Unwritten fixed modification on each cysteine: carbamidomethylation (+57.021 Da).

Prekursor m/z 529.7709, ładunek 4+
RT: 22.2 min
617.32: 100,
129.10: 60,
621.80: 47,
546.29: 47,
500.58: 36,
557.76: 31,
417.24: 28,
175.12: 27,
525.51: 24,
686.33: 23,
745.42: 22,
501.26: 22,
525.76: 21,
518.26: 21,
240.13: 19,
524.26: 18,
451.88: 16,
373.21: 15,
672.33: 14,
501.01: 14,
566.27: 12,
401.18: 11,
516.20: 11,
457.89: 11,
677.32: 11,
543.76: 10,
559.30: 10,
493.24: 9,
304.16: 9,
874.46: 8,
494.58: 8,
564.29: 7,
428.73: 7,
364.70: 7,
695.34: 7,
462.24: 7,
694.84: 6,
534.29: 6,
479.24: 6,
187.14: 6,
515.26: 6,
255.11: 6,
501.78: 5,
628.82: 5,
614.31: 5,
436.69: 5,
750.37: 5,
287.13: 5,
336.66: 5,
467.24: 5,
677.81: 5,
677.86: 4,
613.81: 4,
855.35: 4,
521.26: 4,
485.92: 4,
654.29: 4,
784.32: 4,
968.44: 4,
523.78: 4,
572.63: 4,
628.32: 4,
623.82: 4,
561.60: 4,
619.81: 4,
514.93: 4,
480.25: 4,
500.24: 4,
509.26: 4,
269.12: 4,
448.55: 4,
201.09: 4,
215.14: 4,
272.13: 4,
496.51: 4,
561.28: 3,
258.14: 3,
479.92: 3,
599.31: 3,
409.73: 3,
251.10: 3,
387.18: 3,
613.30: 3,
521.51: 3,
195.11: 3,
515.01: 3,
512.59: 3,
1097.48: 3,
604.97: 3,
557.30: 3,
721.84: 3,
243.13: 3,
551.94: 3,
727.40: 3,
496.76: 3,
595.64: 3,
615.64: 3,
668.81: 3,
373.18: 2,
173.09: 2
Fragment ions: [(175.12, "y1 +R"), (304.16, "y2 +E"), (417.24, "y3 +I"), (546.29, "y4 +E"), (617.32, "y5 +A"), (745.42, "y6 +K"), (373.21, "y6^2"), (874.46, "y7 +E"), (501.78, "y8^2 +K"), (534.29, "y13^3"), (572.63, "y14^3 +D"), (615.64, "y15^3 +E"), (501.01, "y16^4 +R"), (272.13, "b2 +DR"), (401.18, "b3 +E"), (516.20, "b4 +D"), (336.66, "b5^2 +R"), (436.69, "b7^2 +EA"), (493.24, "b8^2 +L"), (557.76, "b9^2 +E"), (621.80, "b10^2 +K"), (686.33, "b11^2 +E"), (457.89, "b11^3"), (750.37, "b12^2 +K"), (500.58, "b12^3"), (524.26, "b13^3 +A"), (604.97, "b15^3 +EI"), (287.13, "y2-NH3"), (599.31, "y5-H2O"), (727.40, "y6-H2O"), (364.70, "y6-NH3^2"), (428.73, "y7-H2O^2"), (557.30, "y9-H2O^2"), (255.11, "b2-NH3"), (654.29, "b5-H2O"), (784.32, "b6-NH3"), (855.35, "b7-NH3"), (968.44, "b8-NH3"), (1097.48, "b9-NH3"), (613.30, "b10-NH3^2"), (677.32, "b11-H2O^2"), (677.81, "b11-NH3^2"), (373.18, "a3"), (525.51, "p-NH3^4"), (173.09, "int EA-CO"), (201.09, "int EA"), (215.14, "int LE-CO"), (240.13, "int EK-H2O"), (243.13, "int LE"), (258.14, "int EK"), (501.26, "y16^4 M+1"), (525.76, "p-NH3^4 M+1")]
Sequence: DREDREALEKEKAEIER - very high, 99%
Modifications: none; Molecular formula: C86H146N28O34; Precursor mass error: -0.5 ppm; Intensity explained: 68%; Measured neutral mass: 2115.054 Da

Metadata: Sample species: Homo sapiens. The sample: clinical group: histologically normal; time: fetal; material: testis; extract: basic reversed-phase peptide fractionation; method: basic reversed-phase fractionation, LTQ Orbitrap Elite; fraction: 14. The protein sample was treated with trypsin for digestion. Fragmented using HCD.